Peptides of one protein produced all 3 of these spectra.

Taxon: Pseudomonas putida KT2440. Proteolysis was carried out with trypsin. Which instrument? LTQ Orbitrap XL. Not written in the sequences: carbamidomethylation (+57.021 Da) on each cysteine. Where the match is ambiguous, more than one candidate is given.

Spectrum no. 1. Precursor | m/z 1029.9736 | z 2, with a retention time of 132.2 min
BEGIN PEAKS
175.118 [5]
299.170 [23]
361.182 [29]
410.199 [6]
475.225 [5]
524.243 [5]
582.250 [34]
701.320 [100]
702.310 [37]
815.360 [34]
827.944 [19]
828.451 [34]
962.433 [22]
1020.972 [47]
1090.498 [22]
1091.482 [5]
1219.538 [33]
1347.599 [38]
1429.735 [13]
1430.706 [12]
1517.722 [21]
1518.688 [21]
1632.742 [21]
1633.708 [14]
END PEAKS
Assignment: QGLQDGLQEQFNPENGER
Posterior probability: 99%
Peak annotations:
* 175.12 = y1
* 299.17 = b3
* 361.18 = y3
* 410.20 = b4-NH3
* 475.23 = y4
* 524.24 = b5-H2O
* 582.25 = b6-NH3
* 701.32 = y6
* 815.36 = y7
* 962.43 = y8
* 1020.97 = prec-H2O^2
* 1090.50 = y9
* 1219.54 = y10
* 1347.60 = y11
* 1517.72 = y13
* 1632.74 = y14

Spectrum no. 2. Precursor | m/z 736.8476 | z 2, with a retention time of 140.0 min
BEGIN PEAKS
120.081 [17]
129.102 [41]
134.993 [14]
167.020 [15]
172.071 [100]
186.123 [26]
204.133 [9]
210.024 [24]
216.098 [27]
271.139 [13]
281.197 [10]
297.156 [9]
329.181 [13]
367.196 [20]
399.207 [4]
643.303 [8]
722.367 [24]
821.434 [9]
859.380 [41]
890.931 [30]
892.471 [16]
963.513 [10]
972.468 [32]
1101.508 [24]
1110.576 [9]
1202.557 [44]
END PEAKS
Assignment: GNVTELSEFEYGK
Posterior probability: 99%
Peak annotations:
* 120.08 = imm F
* 129.10 = y1-H2O
* 172.07 = b2
* 186.12 = y2-H2O
* 204.13 = y2
* 271.14 = b3
* 367.20 = y3
* 643.30 = y5
* 859.38 = y7
* 972.47 = y8
* 1101.51 = y9
* 1202.56 = y10

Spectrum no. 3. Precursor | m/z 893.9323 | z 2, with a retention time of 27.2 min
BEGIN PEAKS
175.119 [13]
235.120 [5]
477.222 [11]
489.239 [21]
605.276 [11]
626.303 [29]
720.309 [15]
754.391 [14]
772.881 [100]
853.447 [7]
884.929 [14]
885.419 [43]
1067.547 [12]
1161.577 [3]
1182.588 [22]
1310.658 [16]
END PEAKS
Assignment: GGQPHQDDVVKHGQER
Posterior probability: 99%
Peak annotations:
* 175.12 = y1
* 235.12 = int PH
* 477.22 = b5
* 489.24 = y4
* 605.28 = b6
* 626.30 = y5
* 720.31 = b7
* 754.39 = y6
* 772.88 = y13^2
* 884.93 = prec-H2O^2
* 885.42 = prec-NH3^2
* 1067.55 = y9
* 1161.58 = b11
* 1182.59 = y10
* 1310.66 = y11

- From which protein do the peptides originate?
  Uncharacterized protein (PP_3699, Q88GM2).

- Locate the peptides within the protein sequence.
  QGLQDGLQEQFNPENGER (208-225), GNVTELSEFEYGK (317-329), GGQPHQDDVVKHGQER (415-430).

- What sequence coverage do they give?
  8% of the sequence (47 out of 568 residues).